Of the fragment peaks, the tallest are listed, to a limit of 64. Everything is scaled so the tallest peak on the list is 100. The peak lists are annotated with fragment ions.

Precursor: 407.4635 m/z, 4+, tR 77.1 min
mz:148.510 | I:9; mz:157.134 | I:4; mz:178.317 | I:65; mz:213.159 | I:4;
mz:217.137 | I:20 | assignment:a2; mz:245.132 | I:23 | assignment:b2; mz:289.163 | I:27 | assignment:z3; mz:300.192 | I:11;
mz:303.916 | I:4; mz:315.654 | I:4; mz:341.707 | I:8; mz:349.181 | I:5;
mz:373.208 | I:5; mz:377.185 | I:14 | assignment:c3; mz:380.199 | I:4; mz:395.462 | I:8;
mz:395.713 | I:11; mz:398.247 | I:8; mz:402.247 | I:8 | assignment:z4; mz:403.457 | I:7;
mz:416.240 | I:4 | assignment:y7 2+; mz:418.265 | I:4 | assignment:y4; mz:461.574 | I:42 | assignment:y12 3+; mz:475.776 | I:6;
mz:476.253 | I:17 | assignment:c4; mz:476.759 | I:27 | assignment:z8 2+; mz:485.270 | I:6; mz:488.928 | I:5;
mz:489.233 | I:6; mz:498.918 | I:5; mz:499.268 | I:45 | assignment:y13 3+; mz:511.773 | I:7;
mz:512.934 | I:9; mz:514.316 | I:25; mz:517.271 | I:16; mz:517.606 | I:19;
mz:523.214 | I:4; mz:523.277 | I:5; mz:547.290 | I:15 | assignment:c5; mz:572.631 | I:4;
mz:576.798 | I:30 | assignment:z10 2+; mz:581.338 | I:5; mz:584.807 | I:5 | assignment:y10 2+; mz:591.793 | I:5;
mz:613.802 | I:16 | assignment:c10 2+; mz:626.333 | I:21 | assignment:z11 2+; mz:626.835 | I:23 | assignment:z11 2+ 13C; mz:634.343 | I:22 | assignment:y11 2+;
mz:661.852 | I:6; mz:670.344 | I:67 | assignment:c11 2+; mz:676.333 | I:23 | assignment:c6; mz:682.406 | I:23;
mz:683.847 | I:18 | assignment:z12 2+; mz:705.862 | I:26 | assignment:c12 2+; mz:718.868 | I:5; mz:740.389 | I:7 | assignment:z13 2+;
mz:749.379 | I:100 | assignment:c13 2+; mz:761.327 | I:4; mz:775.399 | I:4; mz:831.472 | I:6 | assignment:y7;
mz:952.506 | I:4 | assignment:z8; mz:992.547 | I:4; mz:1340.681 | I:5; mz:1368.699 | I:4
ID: MLDVAEHYLHIASK
ID confidence: high
Elemental formula: C73H115N19O21S; Precursor error: +0.8 ppm; Bond coverage: 11 of 13; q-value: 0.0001; Order not fixed by the main ion series: Y8-H10

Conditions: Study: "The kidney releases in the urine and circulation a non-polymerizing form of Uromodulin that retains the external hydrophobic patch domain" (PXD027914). Digest: trypsin. The technique used to fragment the peptides was EThcD.